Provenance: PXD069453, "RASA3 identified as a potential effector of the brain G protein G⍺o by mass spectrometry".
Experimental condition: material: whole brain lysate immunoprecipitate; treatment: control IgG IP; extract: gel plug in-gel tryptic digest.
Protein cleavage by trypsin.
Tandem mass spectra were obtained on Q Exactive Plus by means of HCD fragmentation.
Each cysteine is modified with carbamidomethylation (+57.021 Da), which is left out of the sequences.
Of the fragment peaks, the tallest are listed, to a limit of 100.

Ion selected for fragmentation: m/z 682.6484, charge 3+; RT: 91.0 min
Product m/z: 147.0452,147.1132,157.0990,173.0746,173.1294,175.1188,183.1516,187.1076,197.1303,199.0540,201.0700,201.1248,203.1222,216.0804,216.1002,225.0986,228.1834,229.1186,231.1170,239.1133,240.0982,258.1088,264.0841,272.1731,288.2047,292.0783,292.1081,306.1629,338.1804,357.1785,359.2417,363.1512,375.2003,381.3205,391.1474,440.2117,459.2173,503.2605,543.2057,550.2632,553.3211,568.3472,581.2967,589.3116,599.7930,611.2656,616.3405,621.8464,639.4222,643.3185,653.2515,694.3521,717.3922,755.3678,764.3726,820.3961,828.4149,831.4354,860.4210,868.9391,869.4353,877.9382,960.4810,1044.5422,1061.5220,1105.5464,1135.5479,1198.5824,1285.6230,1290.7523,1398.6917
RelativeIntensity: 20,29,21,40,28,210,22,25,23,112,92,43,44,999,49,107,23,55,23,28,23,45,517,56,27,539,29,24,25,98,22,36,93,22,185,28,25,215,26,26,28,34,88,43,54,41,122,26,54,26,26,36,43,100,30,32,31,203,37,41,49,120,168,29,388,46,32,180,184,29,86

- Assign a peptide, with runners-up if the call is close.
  {"CMVEQLSHTENTLQAER": "99%"}

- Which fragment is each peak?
  y1 +R: 175.12
y3 +AE: 375.20
y4 +Q: 503.26
y5 +L: 616.34
y6 +T: 717.39
y7 +N: 831.44
y8 +E: 960.48
y9 +T: 1061.52
y10 +H: 1198.58
y10 2+: 599.79
y11 +S: 1285.62
y11 2+: 643.32
y12 +L: 1398.69
y14 2+ +EQ: 828.41
y15 2+ +V: 877.94
b2 +CM: 292.08
b3 +V: 391.15
y13-NH3 2+: 755.37
y15-H2O 2+: 868.94
y15-NH3 2+: 869.44
a2: 264.08
a3: 363.15
int LS-CO: 173.13
int LS: 201.12
int MV-CO: 203.12
int NT: 216.10
int SH: 225.10
int VE: 229.12
int MV: 231.12
int HT: 239.11
int EQ-H2O: 240.10
int EQ: 258.11
int LSH: 338.18
int VEQ: 357.18

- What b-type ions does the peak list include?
  b2 and b3.

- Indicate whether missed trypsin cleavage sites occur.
  Missed cleavages: none.

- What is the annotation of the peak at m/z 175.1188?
  mz=175.1188; ion=y1; description=the last residue (R), charge 1+

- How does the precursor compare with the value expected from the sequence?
  The error is -3.5 ppm relative to the theoretical m/z of 682.6508.